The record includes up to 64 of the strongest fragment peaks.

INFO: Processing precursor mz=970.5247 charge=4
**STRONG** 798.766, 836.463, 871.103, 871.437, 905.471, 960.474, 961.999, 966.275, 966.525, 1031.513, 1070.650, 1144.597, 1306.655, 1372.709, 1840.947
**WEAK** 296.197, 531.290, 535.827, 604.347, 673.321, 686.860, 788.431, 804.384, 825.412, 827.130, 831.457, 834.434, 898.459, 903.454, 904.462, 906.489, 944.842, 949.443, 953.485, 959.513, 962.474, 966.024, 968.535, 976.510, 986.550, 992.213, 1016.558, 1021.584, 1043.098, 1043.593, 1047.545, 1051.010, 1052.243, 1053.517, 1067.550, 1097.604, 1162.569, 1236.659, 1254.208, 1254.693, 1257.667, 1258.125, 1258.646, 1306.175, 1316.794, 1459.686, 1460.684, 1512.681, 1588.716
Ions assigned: 604.347 y6, 834.434 y8 +TE, 905.471 y9 +A, 976.510 y10 +A, 1047.545 y11 +A, 1162.569 y12 +D, 1372.709 y14 +PI, 686.860 y14 2+, 1097.604 y32 3+, 825.412 b8, 1053.517 b10 +VE, 986.550 b19 2+, 1043.098 b20 2+ +L, 798.766 b23 3+ +HGD, 836.463 b24 3+ +L, 944.842 b27 3+ +PID, 968.535 b28 3+ +A, 992.213 b29 3+ +A, 1258.646 y13-NH3, 966.024 precursor-H2O 4+, 966.275 precursor-NH3 4+, 966.525 precursor-NH3 4+ isotope, 1043.593 b20 2+ isotope
Sequence: ATTSDLHVVETRPLVAPALLHGDLPIDAAATETVASAR
Reliability: strong
Runners-up: none in contention
Calculated mass: 3878.0538 Da; Bond coverage: 13 of 37; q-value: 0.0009; Precursor neutral mass: 3878.070 Da; Residues whose order the peaks leave open: A1-L6, H7-V8, V9-E10, T11-L19, H21-D23, P25-I26, T31-E32, T33-R38

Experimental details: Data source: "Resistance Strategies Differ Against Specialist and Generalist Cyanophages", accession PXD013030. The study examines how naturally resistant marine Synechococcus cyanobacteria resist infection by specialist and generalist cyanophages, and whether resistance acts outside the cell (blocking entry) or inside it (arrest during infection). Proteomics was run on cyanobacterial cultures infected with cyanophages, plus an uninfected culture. Peptides were generated by digestion with trypsin. Instrument = Q Exactive; fragmentation = HCD.